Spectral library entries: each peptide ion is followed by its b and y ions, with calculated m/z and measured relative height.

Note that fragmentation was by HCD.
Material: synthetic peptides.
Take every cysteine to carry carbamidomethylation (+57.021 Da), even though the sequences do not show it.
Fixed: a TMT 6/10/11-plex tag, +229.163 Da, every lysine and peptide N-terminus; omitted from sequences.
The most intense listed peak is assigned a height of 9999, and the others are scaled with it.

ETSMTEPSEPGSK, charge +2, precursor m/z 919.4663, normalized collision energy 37
359.21; 2300 [b1] | 376.28; 1400 [y1] | 460.26; 1800 [b2] | 463.31; 700 [y2] | 520.33; 500 [y3] |
547.29; 2099 [b3] | 617.38; 9999 [y4] | 678.33; 1999 [b4] | 746.42; 700 [y5] | 779.38; 2099 [b5] |
833.46; 500 [y6] | 908.42; 4099 [b6] | 930.51; 4699 [y7] | 1005.48; 300 [b7] | 1059.55; 500 [y8] |
1092.51; 500 [b8] | 1160.60; 600 [y9] | 1221.55; 1400 [b9] | 1291.64; 200 [y10] | 1378.67; 200 [y11] |
1462.66; 100 [b12] | 1479.72; 200 [y12]

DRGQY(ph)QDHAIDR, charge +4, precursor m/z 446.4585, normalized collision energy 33
175.12; 3798 [y1] | 237.64; 100 [y4++] | 251.15; 800 [b2++] | 279.66; 300 [b3++] | 290.15; 1700 [y2] |
306.17; 2199 [y5++] | 343.69; 600 [b4++] | 345.20; 700 [b1] | 363.68; 200 [y6++] | 403.23; 5898 [y3] |
437.19; 4199 [b8+++] | 460.87; 1000 [b9+++] | 465.21; 800 [b5++] | 474.27; 8900 [y4] | 480.21; 400 [y11+++] |
529.24; 1700 [b6++] | 536.91; 800 [b11+++] | 549.22; 500 [y8++] | 558.32; 300 [b3] | 586.75; 9999 [b7++] |
611.33; 400 [y5] | 655.28; 800 [b8++] | 690.80; 200 [b9++]

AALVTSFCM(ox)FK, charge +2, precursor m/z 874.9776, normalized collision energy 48
301.21; 6498 [b1] | 372.24; 9999 [b2] | 376.28; 1899 [y1] | 485.33; 6201 [b3] | 523.34; 900 [y2] |
584.40; 2099 [b4] | 685.44; 800 [b5] | 772.48; 400 [b6]

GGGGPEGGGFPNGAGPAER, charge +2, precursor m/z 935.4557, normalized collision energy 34
175.12; 6298 [y1] | 287.19; 2700 [b1] | 344.21; 2600 [b2] | 401.23; 2900 [b3] | 458.26; 4599 [b4] |
472.25; 1600 [y4] | 529.27; 2700 [y5] | 657.33; 2800 [y7] | 684.35; 7099 [b6] | 741.37; 1400 [b7] |
798.39; 2199 [b8] | 855.42; 3100 [b9] | 868.43; 8100 [y9] | 1002.48; 9999 [b10] | 1015.50; 1300 [y10] |
1072.52; 1800 [y11] | 1129.54; 1800 [y12] | 1186.56; 7201 [y13] | 1213.58; 1800 [b12] | 1270.60; 1000 [b13] |
1341.64; 2099 [b14] | 1398.66; 1400 [b15] | 1412.66; 2300 [y15] | 1469.68; 1100 [y16] | 1583.72; 1999 [y18] |
1695.79; 1700 [b18]

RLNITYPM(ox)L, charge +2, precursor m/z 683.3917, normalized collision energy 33
132.10; 200 [y1] | 279.14; 1500 [y2] | 363.74; 200 [b4++] | 376.19; 9999 [y3] | 386.27; 400 [b1] |
414.27; 1600 [b5++] | 495.80; 5200 [b6++] | 499.36; 100 [b2] | 539.25; 900 [y4] | 544.33; 4199 [b7++] |
613.40; 400 [b3] | 617.84; 4399 [b8++] | 726.48; 700 [b4] | 827.53; 1899 [b5] | 990.59; 7699 [b6]

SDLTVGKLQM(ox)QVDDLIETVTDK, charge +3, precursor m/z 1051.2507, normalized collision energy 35
317.20; 900 [b1] | 376.28; 9999 [y1] | 432.23; 4299 [b2] | 491.30; 1400 [y2] | 545.31; 1400 [b3] |
580.36; 1800 [b7++] | 592.35; 3798 [y3] | 636.90; 1800 [b8++] | 646.36; 1800 [b4] | 691.42; 1800 [y4] |
700.93; 2900 [b9++] | 745.43; 1400 [b5] | 774.45; 700 [b10++] | 792.47; 3899 [y5] | 802.45; 400 [b6] |
838.48; 1100 [b11++] | 888.01; 700 [b12++] | 921.51; 3798 [y6] | 945.52; 1200 [b13++] | 1003.04; 2700 [b14++] |
1034.59; 2199 [y7] | 1059.58; 800 [b15++] | 1116.12; 500 [b16++] | 1147.68; 1800 [y8] | 1159.71; 800 [b7] |
1180.64; 600 [b17++] | 1262.70; 1800 [y9] | 1377.73; 1200 [y10] | 1476.80; 700 [y11]

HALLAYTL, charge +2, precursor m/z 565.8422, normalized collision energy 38
132.10; 1200 [y1] | 233.15; 4899 [y2] | 332.72; 6498 [b4++] | 367.23; 2600 [b1] | 368.24; 2400 [b5++] |
396.21; 100 [y3] | 438.27; 6000 [b2] | 500.29; 100 [b7++] | 551.35; 9999 [b3] | 664.43; 6401 [b4] |
735.47; 7299 [b5] | 898.53; 700 [b6]

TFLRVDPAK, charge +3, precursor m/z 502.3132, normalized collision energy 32
272.69; 200 [y3++] | 374.24; 400 [b4++] | 376.28; 700 [y1] | 447.31; 200 [y2] | 478.29; 400 [b2] |
481.29; 9999 [b6++] | 544.37; 5898 [y3] | 591.37; 200 [b3] | 659.39; 200 [y4] | 961.57; 100 [b6]